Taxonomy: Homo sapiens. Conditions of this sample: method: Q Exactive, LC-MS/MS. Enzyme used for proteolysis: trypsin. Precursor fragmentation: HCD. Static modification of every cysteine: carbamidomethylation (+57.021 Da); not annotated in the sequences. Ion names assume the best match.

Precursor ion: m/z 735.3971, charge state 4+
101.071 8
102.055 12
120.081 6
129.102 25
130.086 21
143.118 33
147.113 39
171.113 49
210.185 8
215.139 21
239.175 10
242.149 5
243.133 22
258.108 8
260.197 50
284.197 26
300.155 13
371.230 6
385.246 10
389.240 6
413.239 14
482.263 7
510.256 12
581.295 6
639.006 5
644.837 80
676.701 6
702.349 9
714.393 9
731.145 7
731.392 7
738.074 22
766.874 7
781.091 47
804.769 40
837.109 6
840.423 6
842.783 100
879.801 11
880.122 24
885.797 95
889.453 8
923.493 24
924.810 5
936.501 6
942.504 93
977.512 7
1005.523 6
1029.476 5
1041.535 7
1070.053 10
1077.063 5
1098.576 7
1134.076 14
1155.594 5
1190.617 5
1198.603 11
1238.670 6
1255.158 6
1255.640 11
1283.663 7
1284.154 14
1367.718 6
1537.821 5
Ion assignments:
842.783,y22 3+
885.797,y23 3+
942.504,y25 3+
644.837,y11 2+
260.197,y2
171.113,b2
781.091,y20 3+
804.769,y21 3+
147.113,y1
143.118,a2
284.197,b3
129.102,y1-H2O
923.493,y24 3+
738.074,y19 3+
243.133,LE internal
215.139,LE-CO internal
130.086,y1-NH3
413.239,b4
300.155,GLE internal
510.256,b5-NH3
102.055,immonium E
385.246,a4
702.349,y12 2+
714.393,y18 3+
258.108,QE internal
101.071,immonium Q
766.874,y13 2+
731.145,parent-NH3 4+
731.392,parent-NH3 4+ isotope
676.701,y17 3+
581.295,b6-NH3
371.230,y3-H2O
389.240,y3
1255.158,y22-NH3 2+
639.006,y16 3+
242.149,IQ internal
First choice: LGLENAEALIRLIEDGRGCEVIQEIK - very strong
Calculated monoisotopic mass: 2937.5594 Da
Bond coverage: 16 of 25
From protein: RNA-binding protein RO60 (RO60, P10155)
Position in protein: 53-78
Organism: Homo sapiens
Order not fixed by the main ion series: R11-I13, G16-Q23